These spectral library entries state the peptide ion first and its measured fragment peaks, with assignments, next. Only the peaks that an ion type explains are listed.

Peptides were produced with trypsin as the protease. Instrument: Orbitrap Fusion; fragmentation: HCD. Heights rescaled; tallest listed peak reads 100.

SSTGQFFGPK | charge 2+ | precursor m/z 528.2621
120.081 | 39% (imm. F)
129.102 | 55% (y1-H2O)
130.086 | 30% (y1-NH3)
147.076 | 43% (a2)
147.113 | 44% (y1)
175.071 | 28% (b2)
244.166 | 25% (y2)
258.109 | 13% (b3-H2O)
301.187 | 42% (y3)
432.224 | 35% (y8-H2O^2+)
448.255 | 28% (y4)
595.324 | 46% (y5)
706.362 | 13% (y6-NH3)
723.376 | 24% (y6)
763.384 | 12% (y7-NH3)
780.403 | 100% (y7)
881.452 | 60% (y8)
How sure: confident, 99%

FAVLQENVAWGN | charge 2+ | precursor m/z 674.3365
120.081 | 58% (imm. F)
133.061 | 43% (y1)
159.092 | 100% (imm. W)
173.056 | 72% (y2-NH3)
190.082 | 58% (y2)
191.117 | 17% (a2)
219.113 | 28% (b2)
315.144 | 12% (internal AWG)
318.181 | 21% (b3)
341.219 | 9% (internal VLQ)
359.134 | 39% (y3-NH3)
371.194 | 7% (internal LQE)
372.151 | 11% (internal QEN)
376.162 | 36% (y3)
431.263 | 8% (b4)
802.413 | 15% (b7)
901.476 | 21% (b8)
955.493 | 9% (b9-NH3)
972.516 | 12% (b9)
How sure: confident, 99%

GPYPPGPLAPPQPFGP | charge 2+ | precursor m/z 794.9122
120.081 | 18% (imm. F)
127.086 | 6% (a2)
136.076 | 16% (imm. Y)
155.081 | 6% (b2)
173.092 | 57% (y2)
217.134 | 56% (internal PF-CO)
226.118 | 7% (internal PQ)
245.128 | 38% (internal PF)
290.150 | 4% (a3)
300.134 | 7% (b3-H2O)
302.150 | 36% (y3-H2O)
318.144 | 10% (b3)
320.160 | 14% (y3)
323.171 | 29% (internal PPQ)
399.201 | 6% (y4-H2O)
415.201 | 4% (b4)
417.213 | 66% (y4)
462.271 | 7% (internal PPGPL)
533.308 | 24% (internal PPGPLA)
569.269 | 5% (b6)
642.328 | 5% (y6)
739.378 | 62% (y7)
779.410 | 7% (b8)
822.451 | 18% (a9)
850.445 | 87% (b9)
947.496 | 7% (b10)
948.494 | 7% (b10 iso1)
1144.611 | 17% (a12)
1155.581 | 5% (b12-NH3)
1172.608 | 100% (b12)
1416.726 | 6% (b14)
How sure: confident, 99%

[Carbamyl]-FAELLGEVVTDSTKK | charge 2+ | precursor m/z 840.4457
120.081 | 7% (imm. F)
129.102 | 4% (y1-H2O)
147.113 | 3% (y1)
163.087 | 12% (a1)
191.081 | 16% (b1)
199.180 | 2% (internal LL-CO)
201.087 | 14% (internal AE)
215.139 | 2% (internal EL-CO)
227.175 | 1% (internal LL)
230.150 | 1% (internal TK)
243.134 | 2% (internal EL)
262.118 | 34% (b2)
275.207 | 2% (y2)
286.140 | 2% (internal GEV)
314.171 | 8% (internal AEL)
363.166 | 7% (a3)
376.254 | 2% (y3)
391.161 | 100% (b3)
399.224 | 2% (internal LGEV)
413.239 | 1% (internal ELLG)
463.287 | 9% (y4)
476.251 | 3% (a4)
504.245 | 51% (b4)
532.283 | 3% (y10^2+)
578.315 | 5% (y5)
588.827 | 3% (y11^2+)
617.329 | 10% (b5)
645.368 | 5% (y12^2+)
674.348 | 5% (b6)
679.361 | 13% (y6)
700.886 | 3% (y13-H2O^2+)
709.889 | 3% (y13^2+)
745.406 | 4% (y14^2+)
745.908 | 6% (y14^2+ iso1)
760.426 | 1% (y7-H2O)
778.430 | 18% (y7)
803.393 | 4% (b7)
831.440 | 2% (precursor-H2O^2+)
831.932 | 3% (precursor-NH3^2+)
832.435 | 5% (precursor-NH3^2+ iso1)
877.499 | 16% (y8)
902.458 | 2% (b8)
988.528 | 2% (y9-H2O)
1006.542 | 12% (y9)
1045.552 | 6% (y10-H2O)
1063.562 | 91% (y10)
1158.640 | 2% (y11-H2O)
1159.634 | 2% (y11-H2O iso1)
1176.646 | 47% (y11)
1271.727 | 1% (y12-H2O)
1289.728 | 13% (y12)
1489.807 | 1% (y14)
1490.809 | 2% (y14 iso1)
How sure: probable, 90%

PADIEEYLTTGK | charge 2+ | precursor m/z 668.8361
129.102 | 57% (y1-H2O)
130.086 | 27% (y1-NH3)
136.076 | 100% (imm. Y)
141.102 | 34% (a2)
147.113 | 51% (y1)
169.097 | 49% (b2)
186.124 | 15% (y2-H2O)
187.107 | 33% (y2-NH3)
204.134 | 20% (y2)
284.124 | 98% (b3)
300.155 | 16% (internal ADI)
305.181 | 23% (y3)
369.213 | 25% (a4)
397.207 | 15% (b4)
406.229 | 23% (y4)
462.224 | 15% (y8-NH3^2+)
519.314 | 19% (y5)
811.419 | 20% (y7)
940.461 | 54% (y8)
1168.575 | 44% (y10)
1239.604 | 33% (y11)
How sure: confident, 99%